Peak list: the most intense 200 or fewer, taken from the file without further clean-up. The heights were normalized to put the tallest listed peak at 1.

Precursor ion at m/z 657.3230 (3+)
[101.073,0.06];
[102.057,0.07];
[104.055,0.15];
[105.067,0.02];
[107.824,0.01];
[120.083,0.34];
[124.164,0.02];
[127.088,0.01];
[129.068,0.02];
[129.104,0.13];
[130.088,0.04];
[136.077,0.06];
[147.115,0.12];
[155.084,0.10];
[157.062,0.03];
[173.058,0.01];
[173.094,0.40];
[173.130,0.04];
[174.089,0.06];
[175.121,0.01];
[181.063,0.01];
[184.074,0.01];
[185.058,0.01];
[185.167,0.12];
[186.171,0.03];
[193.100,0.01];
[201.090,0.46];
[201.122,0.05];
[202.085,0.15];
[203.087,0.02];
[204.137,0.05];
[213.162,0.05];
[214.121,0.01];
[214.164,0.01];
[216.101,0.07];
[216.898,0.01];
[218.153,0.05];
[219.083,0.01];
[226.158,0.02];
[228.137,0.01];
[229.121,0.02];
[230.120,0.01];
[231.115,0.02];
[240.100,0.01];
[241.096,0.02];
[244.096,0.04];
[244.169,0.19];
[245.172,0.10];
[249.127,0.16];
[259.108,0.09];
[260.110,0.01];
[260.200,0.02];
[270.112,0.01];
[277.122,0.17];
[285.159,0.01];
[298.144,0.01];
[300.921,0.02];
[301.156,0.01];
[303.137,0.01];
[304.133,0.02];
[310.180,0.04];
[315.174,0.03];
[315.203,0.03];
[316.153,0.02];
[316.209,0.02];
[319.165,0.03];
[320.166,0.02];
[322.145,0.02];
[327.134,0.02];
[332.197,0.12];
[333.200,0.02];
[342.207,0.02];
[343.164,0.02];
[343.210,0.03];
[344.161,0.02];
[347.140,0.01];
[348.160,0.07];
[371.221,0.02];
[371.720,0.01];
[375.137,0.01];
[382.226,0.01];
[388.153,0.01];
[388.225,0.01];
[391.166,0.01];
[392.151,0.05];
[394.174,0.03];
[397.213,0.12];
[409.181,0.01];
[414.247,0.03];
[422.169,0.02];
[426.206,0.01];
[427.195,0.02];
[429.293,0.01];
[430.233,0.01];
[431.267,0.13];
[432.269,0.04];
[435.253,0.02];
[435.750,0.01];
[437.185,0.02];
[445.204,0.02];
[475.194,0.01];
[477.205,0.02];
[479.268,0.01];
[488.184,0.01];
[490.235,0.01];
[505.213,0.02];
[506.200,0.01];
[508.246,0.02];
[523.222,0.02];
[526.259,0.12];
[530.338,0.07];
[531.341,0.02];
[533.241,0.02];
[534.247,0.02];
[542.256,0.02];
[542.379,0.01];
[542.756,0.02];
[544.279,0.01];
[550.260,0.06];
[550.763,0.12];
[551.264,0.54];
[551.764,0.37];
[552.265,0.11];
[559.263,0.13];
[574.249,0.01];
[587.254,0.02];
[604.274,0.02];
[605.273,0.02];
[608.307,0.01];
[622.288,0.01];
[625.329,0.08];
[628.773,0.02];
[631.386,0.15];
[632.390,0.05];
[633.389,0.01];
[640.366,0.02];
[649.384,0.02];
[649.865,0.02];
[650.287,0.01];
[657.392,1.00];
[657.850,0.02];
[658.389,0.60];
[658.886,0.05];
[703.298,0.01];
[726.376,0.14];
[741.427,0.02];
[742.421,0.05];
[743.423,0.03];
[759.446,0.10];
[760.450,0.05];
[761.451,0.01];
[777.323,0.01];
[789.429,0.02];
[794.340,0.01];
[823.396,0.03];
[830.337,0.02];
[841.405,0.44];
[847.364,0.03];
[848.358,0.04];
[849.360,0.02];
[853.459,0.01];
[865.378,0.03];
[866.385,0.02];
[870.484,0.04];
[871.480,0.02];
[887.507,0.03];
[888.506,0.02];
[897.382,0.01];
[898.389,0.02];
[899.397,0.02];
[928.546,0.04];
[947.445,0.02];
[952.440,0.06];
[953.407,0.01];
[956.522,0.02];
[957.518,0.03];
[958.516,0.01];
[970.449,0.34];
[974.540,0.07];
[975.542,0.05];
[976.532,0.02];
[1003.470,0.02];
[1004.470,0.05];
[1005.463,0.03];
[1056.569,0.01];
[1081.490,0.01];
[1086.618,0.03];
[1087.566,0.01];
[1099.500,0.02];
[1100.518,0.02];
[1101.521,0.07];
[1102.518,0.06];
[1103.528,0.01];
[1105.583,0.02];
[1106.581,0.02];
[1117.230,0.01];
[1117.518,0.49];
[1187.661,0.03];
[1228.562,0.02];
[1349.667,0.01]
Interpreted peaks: 147.115 y1, 218.153 y2, 332.197 y3, 431.267 y4, 530.338 y5, 631.386 y6, 759.446 y7, 887.507 y8, 974.540 y9, 1105.583 y10, 202.085 b2, 259.108 b3, 422.169 b4, 523.222 b5, 622.288 b6, 794.340 b8, 865.378 b9, 129.104 y1-18, 130.088 y1-17, 315.174 y3-17, 742.421 y7-17, 371.221 y7-18^2+, 870.484 y8-17, 435.253 y8-18^2+, 956.522 y9-18, 957.518 y9-17, 1087.566 y10-18, 184.074 b2-18, 185.058 b2-17, 241.096 b3-18, 505.213 b5-18, 506.200 b5-17, 777.323 b8-17, 847.364 b9-18, 848.358 b9-17, 174.089 a2, 244.096 DGA internal, 260.110 GAM internal, 285.159 VNA internal, 298.144 TVD-18 internal, 304.133 GYT-18 internal, 316.153 TVD internal, 322.145 GYT internal, 343.164 VDGA internal, 344.161 SQQ internal, 375.137 DGAM internal, 101.073 imm. Q, 104.055 imm. M, 136.077 imm. Y, 203.087 b2 M+1, 333.200 y3 M+1, 371.720 y7-18^2+ M+1, 432.269 y4 M+1, 435.750 y8-18^2+ M+1, 531.341 y5 M+1, 632.390 y6 M+1, 633.389 y6 M+2, 743.423 y7-17 M+1, 760.450 y7 M+1, 761.451 y7 M+2, 849.360 b9-17 M+1, 866.385 b9 M+1, 871.480 y8-17 M+1, 888.506 y8 M+1, 958.516 y9-17 M+1, 975.542 y9 M+1, 1106.581 y10 M+1
ID: NSGYTVDGAMSQQTVVNAK (confidence 99%)
Calculated monoisotopic mass: 1968.9211 Da | Precursor mass error: +13.2 ppm | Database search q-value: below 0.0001 | Observed mass: 1968.947 Da | Order taken from the database: N1-S2, D7-G8

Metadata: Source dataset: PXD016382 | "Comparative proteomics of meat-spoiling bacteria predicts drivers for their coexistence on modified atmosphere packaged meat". Conditions of this sample: material: bacterial cells; medium: meat simulation medium; time: exponential growth phase. The digestion used trypsin. The spectra come from Q Exactive HF-X, and fragmentation was by HCD.